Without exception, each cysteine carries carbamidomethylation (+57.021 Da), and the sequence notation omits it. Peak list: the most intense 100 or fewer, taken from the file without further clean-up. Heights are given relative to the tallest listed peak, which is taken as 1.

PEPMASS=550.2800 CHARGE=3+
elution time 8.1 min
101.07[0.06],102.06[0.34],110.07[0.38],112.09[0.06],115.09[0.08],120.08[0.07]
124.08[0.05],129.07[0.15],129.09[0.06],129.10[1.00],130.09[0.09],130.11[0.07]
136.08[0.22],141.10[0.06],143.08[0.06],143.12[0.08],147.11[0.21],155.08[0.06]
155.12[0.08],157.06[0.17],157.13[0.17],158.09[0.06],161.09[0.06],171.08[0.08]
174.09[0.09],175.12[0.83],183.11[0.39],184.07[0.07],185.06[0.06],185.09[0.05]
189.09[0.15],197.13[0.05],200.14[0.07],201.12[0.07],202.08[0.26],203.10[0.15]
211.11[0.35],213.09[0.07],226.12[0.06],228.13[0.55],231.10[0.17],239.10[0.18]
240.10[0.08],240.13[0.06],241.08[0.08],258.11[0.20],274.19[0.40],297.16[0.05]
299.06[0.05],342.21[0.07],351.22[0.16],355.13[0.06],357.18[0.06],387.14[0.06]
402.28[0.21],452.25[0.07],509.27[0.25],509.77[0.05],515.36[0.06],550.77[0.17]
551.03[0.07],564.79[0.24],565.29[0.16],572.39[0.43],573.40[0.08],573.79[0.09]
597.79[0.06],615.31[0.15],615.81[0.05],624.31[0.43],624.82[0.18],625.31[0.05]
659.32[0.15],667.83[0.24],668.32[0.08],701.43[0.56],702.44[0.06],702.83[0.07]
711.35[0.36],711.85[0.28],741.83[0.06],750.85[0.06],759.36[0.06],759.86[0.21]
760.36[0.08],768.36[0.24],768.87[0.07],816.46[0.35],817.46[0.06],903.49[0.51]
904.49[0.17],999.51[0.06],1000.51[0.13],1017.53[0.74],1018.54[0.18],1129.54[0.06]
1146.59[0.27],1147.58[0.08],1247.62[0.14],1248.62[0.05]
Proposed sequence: INSSTENSDEGLKVR (90%)
Modified residues: none
Chemical formula: C66H113N21O28
Calculated mass: 1647.8064 Da
Matched intensity: 67%
Cleavages seen: 14 of 14
Source protein: DNA excision repair protein ERCC-5 (ERCC5, P28715)
Protein positions: 421-435
Species: Homo sapiens
Measured neutral mass: 1647.818 Da
Explained peaks: 102.06 imm E, 112.09 imm R-NH3, 158.09 y1-NH3, 161.09 ST-CO internal, 171.08 ST-H2O internal, 174.09 NS-CO internal, 175.12 y1, 184.07 NS-H2O internal, 189.09 ST internal, 200.14 a2, 202.08 NS internal, 203.10 TE-CO internal, 211.11 b2-NH3, 213.09 TE-H2O internal, 228.13 b2, 231.10 TE internal, 274.19 y2, 297.16 b3-H2O, 342.21 y6-H2O^2, 351.22 y6^2, 402.28 y3, 452.25 y8^2, 509.27 y9^2, 509.77 y9^2 isotope, 515.36 y4, 564.79 y10-H2O^2, 565.29 y10-H2O^2 isotope, 572.39 y5, 573.40 y5 isotope, 573.79 y10^2, 615.31 y11-H2O^2, 615.81 y11-H2O^2 isotope, 624.31 y11^2, 624.82 y11^2 isotope, 625.31 y11^2 2nd isotope, 659.32 y12-NH3^2, 667.83 y12^2, 668.32 y12^2 isotope, 701.43 y6, 702.44 y6 isotope, 702.83 y13-NH3^2, 711.35 y13^2, 759.36 y14-H2O^2, 759.86 y14-NH3^2, 760.36 y14-NH3^2 isotope, 768.36 y14^2, 768.87 y14^2 isotope, 816.46 y7, 903.49 y8, 904.49 y8 isotope, 1000.51 y9-NH3, 1017.53 y9, 1018.54 y9 isotope, 1129.54 y10-NH3, 1146.59 y10, 1247.62 y11, 1248.62 y11 isotope

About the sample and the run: The sample under study is from Homo sapiens. The sample: material: peripheral blood mononuclear cells; treatment: inflammatory stimulation plus dexamethasone; extract: cytoplasmic proteins. Proteins were subjected to digestion with trypsin. The fragmentation method was HCD.